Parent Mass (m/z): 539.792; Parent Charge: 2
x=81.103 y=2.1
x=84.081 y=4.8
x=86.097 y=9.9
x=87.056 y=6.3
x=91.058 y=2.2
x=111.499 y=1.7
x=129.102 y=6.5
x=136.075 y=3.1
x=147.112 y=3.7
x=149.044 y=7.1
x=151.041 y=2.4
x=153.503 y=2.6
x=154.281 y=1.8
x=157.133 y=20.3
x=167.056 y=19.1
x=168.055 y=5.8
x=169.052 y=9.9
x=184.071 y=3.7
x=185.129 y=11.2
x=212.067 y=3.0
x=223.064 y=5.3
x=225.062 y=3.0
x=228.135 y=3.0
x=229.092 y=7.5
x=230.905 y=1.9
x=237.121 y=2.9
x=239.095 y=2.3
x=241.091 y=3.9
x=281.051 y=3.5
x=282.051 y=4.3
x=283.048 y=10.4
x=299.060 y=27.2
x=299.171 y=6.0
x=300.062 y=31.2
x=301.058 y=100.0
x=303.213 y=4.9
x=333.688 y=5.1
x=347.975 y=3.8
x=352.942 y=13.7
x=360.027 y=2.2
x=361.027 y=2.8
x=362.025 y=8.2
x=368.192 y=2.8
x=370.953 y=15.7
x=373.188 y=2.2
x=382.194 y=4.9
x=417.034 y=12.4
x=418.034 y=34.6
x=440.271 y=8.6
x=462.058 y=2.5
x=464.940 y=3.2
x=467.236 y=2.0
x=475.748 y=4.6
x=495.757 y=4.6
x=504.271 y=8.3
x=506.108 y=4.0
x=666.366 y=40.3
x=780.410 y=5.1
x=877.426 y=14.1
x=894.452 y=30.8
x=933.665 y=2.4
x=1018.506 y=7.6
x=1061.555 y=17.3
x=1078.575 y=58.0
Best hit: ALNNPEHRK
Assignment confidence: confident, 99%
Modified residues: none; Monoisotopic mass: 1077.5679 Da; Share of listed intensity explained: 38%; Cleavages seen: 7 of 8; Order taken from the database: P5-E6
Interpreted peaks: immonium K-NH3 at 84.081, immonium L/I at 86.097, immonium N at 87.056, y1-H2O at 129.102, y1 at 147.112, a2 at 157.133, b2 at 185.129, b3 at 299.171, y2 at 303.213, y5 2+ at 333.688, y6-NH3 2+ at 382.194, y3 at 440.271, y8-NH3 2+ at 495.757, y8 2+ at 504.271, y5 at 666.366, y6 at 780.410, y7-NH3 at 877.426, y7 at 894.452, precursor at 1078.575

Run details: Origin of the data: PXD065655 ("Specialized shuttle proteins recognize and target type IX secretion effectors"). The specimen is from Flavobacterium johnsoniae. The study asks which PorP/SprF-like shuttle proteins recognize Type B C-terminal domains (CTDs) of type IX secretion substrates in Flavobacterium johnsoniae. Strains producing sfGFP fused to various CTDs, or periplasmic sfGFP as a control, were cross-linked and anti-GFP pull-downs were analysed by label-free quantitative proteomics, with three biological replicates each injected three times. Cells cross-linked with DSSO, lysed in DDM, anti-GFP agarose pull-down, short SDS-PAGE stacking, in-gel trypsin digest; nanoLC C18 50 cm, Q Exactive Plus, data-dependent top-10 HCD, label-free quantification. Proteins were cut into peptides with trypsin. Data acquired on Q Exactive Plus. The peak lists were processed by MaxQuant, which moves fragments of known charge to their 1+ m/z.